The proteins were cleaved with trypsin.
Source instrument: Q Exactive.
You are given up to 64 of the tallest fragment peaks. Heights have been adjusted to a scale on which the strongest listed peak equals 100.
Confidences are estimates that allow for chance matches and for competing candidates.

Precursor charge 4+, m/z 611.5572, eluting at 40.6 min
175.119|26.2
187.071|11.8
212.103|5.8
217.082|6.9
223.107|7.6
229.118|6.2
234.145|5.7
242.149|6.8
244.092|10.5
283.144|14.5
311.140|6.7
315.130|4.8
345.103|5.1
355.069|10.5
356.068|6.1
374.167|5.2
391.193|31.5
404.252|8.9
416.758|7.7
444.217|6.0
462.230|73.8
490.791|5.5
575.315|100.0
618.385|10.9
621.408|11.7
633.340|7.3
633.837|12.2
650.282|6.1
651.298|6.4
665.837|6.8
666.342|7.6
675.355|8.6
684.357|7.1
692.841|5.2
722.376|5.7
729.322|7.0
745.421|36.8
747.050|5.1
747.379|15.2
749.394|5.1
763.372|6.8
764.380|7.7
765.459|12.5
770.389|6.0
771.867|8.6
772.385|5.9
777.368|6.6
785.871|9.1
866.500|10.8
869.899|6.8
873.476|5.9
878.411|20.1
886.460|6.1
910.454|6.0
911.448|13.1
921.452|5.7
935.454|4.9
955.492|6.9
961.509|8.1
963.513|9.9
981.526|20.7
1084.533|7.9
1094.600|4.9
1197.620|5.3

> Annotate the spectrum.
y1+	175.119
y3+	391.193
y4+	462.230
y5+	575.315
y7+	745.421
y8+	873.476
y15++	886.460
b2+	187.071
b3+	315.130
b12++	729.322
b13++	785.871
b15++	878.411
y3-NH3+	374.167
y4-H2O+	444.217
y4-NH3++	223.107
b15-NH3++	869.899
int. SE	217.082
int. QL	242.149
int. QD	244.092

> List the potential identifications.
GEQDELEKERDQLQGILASER - 99%

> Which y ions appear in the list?
y1, y3, y4, y5, y7, y8 and y15.

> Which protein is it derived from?
DNA topoisomerase 4 subunit A (parC, P26973, Salmonella typhimurium), residues 435 to 455 (shared; other genes: 2).

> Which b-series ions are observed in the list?
b2, b3, b12, b13 and b15.

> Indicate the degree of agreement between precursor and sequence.
Since the calculated m/z is 611.5569, the error works out to +0.4 ppm.